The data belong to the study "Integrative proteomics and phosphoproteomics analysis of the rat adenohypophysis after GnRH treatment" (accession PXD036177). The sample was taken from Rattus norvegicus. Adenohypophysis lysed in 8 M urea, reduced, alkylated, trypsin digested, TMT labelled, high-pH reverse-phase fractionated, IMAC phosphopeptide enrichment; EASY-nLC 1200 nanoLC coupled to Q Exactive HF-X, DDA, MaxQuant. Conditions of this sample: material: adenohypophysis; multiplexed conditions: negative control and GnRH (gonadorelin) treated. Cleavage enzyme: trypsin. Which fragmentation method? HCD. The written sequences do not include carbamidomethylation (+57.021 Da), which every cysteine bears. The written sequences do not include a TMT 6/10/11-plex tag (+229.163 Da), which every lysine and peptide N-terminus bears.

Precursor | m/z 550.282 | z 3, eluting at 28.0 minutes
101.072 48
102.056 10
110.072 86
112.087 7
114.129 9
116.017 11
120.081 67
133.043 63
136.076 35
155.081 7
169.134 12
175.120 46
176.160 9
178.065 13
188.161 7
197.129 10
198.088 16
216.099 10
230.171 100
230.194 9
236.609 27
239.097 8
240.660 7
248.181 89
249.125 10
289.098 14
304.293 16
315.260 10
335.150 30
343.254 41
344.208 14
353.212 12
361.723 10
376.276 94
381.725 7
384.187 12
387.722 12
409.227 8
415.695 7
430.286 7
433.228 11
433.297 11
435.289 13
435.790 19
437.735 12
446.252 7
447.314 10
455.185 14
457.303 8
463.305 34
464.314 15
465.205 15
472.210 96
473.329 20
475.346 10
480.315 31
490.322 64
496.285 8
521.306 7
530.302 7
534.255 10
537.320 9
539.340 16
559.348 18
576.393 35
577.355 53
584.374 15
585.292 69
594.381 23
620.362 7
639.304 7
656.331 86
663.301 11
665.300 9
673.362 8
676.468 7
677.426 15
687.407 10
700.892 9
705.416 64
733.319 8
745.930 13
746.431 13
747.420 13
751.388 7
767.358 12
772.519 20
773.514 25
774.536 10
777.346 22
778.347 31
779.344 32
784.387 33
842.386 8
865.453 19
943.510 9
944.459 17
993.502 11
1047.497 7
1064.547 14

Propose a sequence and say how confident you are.
LFSQCQAIHCR
Confidence in the match: 99%

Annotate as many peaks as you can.
230.17 [cleaved tag] | 472.21 [y3] | 110.07 [imm H] | 656.33 [y5] | 585.29 [y4] | 120.08 [imm F] | 705.42 [b4] | 490.32 [b2] | 133.04 [imm C(cam)] | 577.36 [b3] | 101.07 [imm Q] | 175.12 [y1] | 343.25 [b1] | 784.39 [y6] | 335.15 [y2] | 236.61 [y3(2+)] | 865.45 [b5] | 559.35 [b3-18] | 198.09 [internal SQ-18] | 289.10 [internal QC] | 455.19 [y3-17] | 1064.55 [b7] | 767.36 [y6-17] | 384.19 [y6-17(2+)] | 993.50 [b6] | 315.26 [a1] | 687.41 [b4-18] | 216.10 [internal SQ] | 639.30 [y5-17] | 112.09 [imm R-17]

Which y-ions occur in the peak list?
y1, y2, y3, y4, y5 and y6.

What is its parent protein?
Leukotriene A-4 hydrolase (Lta4h, P30349), residues 132 to 142.

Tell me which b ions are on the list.
b1, b2, b3, b4, b5, b6 and b7.

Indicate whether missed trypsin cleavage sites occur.
Missed sites: 0.